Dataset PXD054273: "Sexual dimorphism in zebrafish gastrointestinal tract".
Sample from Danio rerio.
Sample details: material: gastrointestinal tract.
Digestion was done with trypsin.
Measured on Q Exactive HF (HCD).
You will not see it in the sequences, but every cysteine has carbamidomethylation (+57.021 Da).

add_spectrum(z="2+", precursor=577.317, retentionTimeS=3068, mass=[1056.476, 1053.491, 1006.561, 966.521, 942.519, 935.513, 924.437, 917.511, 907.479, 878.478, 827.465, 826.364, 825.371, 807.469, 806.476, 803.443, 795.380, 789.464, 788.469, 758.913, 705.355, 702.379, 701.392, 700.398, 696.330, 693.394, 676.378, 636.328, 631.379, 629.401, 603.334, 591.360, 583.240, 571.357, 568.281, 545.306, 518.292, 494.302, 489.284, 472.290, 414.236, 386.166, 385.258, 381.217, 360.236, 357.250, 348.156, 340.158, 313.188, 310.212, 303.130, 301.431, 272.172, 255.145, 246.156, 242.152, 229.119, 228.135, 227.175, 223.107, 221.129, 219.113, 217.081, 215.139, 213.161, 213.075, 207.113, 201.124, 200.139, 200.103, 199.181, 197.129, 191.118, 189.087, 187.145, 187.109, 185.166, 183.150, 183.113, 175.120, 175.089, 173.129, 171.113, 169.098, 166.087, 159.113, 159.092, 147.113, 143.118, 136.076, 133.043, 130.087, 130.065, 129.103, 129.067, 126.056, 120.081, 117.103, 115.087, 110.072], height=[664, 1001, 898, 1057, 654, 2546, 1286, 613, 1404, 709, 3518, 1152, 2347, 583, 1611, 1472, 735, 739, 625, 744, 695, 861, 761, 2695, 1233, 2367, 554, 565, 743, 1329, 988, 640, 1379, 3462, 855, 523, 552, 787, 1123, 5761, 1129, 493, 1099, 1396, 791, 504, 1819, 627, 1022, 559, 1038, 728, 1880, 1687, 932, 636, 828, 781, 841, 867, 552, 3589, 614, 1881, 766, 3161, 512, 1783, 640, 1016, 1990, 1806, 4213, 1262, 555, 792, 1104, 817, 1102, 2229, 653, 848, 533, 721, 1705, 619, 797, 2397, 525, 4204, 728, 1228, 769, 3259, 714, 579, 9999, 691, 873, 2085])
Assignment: FAELAQIYAK (0.99)
Formula: C55H84N12O15
Calculated mass: 1152.6179 Da
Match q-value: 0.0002
From protein: Omega-amidase NIT2 (nit2, Q4VBV9)
Measured neutral mass: 1152.619 Da
Order not shown by the fragments: A5-Q6, Y8-A9
Peaks accounted for: F immonium at 120.081 | y(1)-H2O+ at 129.103 | y(1)-NH3+ at 130.087 | Y immonium at 136.076 | y(1)+ at 147.113 | a(2)+ at 191.118 | y(2)-H2O+ at 200.139 | y(2)-NH3+ at 201.124 | b(2)+ at 219.113 | internal LAQ at 313.188 | b(3)+ at 348.156 | y(3)+ at 381.217 | y(4)+ at 494.302 | y(6)+ at 693.394 | y(7)-NH3+ at 789.464 | y(7)+ at 806.476 | y(8)-H2O+ at 917.511 | y(8)+ at 935.513 | y(9)+ at 1006.561